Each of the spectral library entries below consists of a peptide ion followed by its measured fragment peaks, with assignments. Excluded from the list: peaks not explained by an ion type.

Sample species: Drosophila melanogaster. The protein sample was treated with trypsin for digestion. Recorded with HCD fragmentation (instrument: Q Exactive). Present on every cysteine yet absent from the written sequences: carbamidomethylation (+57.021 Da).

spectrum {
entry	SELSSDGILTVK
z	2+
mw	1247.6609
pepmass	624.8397
102.055[82] <imm. E>
129.102[299] <y1-H2O>
130.087[128] <y1-NH3>
147.113[233] <y1>
173.129[106] <int. LS-CO>
189.087[983] <a2>
199.181[231] <int. IL-CO>
201.124[216] <int. LS>
215.140[122] <int. LT>
217.082[999] <b2>
227.175[238] <int. IL>
246.182[117] <y2>
312.156[75] <b3-H2O>
347.119[105] <int. SSDG>
347.230[216] <y3>
373.175[73] <int. SDGI>
460.314[210] <y4>
630.419[137] <y6>
745.447[75] <y7>
832.474[147] <y8>
919.508[190] <y9>
1032.599[72] <y10>
}
Assignment confidence: very high, 99%